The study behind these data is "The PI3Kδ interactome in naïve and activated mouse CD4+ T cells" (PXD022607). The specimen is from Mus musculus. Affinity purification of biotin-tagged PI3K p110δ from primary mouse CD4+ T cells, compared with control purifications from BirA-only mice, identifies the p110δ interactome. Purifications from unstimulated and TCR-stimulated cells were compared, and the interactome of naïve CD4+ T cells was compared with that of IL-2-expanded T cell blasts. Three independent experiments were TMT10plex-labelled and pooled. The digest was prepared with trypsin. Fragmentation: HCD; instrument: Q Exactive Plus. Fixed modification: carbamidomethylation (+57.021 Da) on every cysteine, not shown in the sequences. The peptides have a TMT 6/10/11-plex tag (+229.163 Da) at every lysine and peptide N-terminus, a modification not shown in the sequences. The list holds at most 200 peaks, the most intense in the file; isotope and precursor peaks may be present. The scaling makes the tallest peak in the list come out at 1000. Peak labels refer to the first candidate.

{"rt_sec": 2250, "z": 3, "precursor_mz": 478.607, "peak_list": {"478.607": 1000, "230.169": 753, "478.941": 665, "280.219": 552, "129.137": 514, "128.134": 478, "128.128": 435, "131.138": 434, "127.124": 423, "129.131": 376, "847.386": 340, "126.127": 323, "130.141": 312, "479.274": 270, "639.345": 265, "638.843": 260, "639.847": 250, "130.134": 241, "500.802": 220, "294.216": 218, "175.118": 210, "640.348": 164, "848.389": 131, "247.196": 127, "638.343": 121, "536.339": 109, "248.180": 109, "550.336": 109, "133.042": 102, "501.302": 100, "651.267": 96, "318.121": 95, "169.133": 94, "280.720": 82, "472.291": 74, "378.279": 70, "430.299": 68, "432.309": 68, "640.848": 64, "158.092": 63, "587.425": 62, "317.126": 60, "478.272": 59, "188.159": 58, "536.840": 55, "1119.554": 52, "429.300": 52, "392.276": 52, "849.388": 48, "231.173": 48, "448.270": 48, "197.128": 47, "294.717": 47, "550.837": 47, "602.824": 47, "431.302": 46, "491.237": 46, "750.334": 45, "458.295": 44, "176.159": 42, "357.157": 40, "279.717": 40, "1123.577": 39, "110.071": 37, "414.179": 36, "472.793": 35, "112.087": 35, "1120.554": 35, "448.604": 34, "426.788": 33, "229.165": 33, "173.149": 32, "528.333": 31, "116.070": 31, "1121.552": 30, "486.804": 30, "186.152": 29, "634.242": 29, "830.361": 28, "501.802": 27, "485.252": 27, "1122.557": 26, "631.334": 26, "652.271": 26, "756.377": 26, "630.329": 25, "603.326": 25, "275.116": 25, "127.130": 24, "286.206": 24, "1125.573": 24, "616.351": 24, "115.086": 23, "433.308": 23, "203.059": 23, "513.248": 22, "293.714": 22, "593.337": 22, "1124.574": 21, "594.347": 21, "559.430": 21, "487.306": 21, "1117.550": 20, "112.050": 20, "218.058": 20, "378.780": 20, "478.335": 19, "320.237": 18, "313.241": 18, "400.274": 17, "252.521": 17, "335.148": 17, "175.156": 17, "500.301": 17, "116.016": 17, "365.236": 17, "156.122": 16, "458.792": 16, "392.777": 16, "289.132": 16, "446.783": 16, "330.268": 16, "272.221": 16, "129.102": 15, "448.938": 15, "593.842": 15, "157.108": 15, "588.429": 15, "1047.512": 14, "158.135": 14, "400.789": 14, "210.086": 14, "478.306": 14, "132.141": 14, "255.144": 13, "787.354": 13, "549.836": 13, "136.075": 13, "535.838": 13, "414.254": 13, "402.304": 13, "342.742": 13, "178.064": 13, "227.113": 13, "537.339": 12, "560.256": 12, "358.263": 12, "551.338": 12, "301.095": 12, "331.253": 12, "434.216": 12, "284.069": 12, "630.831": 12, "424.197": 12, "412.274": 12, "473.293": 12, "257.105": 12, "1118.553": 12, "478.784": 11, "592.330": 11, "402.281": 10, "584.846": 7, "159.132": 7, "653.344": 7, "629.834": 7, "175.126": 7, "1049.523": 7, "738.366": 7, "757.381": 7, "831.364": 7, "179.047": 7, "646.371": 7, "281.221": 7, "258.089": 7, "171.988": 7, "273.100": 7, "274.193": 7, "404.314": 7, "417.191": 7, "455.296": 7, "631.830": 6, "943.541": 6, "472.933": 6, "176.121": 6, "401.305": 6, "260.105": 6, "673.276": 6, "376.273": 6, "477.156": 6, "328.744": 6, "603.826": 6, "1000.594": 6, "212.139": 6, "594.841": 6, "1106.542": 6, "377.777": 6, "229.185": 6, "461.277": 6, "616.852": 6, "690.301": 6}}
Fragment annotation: 175.118 (y1); 335.148 (y2); 434.216 (y3); 491.237 (y4); 651.267 (y5); 750.334 (y6); 847.386 (y7); 424.197 (y7^2); 587.425 (b1); 294.216 (b1^2); 342.742 (b2^2); 392.276 (b3^2); 472.291 (b4^2); 1000.594 (b5); 500.802 (b5^2); 550.336 (b6^2); 157.108 (y1-H2O); 158.092 (y1-NH3); 318.121 (y2-NH3); 417.191 (y3-NH3); 634.242 (y5-NH3); 830.361 (y7-NH3); 559.430 (a1); 472.933 (parent-NH3^3); 478.607 (parent^3); 317.126 (int. VCG); 357.157 (int. PVC); 414.179 (int. PVCG); 477.156 (int. CGVC); 513.248 (int. PVCGV); 673.276 (int. PVCGVC); 112.087 (imm. R-NH3); 133.042 (imm. C(cam)); 230.169 (cleaved tag); 126.127 (reporter ion); 127.124 (reporter ion); 127.130 (reporter ion); 128.128 (reporter ion); 128.134 (reporter ion); 129.131 (reporter ion); 129.137 (reporter ion); 130.134 (reporter ion); 130.141 (reporter ion); 131.138 (reporter ion); 132.141 (reporter ion M+1); 176.121 (y1 M+1); 231.173 (cleaved tag M+1); 294.717 (b1^2 M+1); 392.777 (b3^2 M+1); 472.793 (b4^2 M+1); 473.293 (b4^2 M+2); 478.941 (parent^3 M+1); 479.274 (parent^3 M+2); 501.302 (b5^2 M+1); 501.802 (b5^2 M+2); 550.837 (b6^2 M+1); 551.338 (b6^2 M+2); 588.429 (b1 M+1); 652.271 (y5 M+1); 831.364 (y7-NH3 M+1); 848.389 (y7 M+1); 849.388 (y7 M+2)
ID: KPVCGVCR
Confidence in the match: 0.99
Could also be: none
Modifications: only the fixed ones
Calculated mass: 1432.8049 Da
Share of listed intensity explained: 65%
Bond coverage: 7 of 7
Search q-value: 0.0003
From protein: E3 ubiquitin-protein ligase RNF114 (Rnf114, Q9ET26)
Taxon: Mus musculus
Observed mass: 1432.799 Da
Order taken from the database: none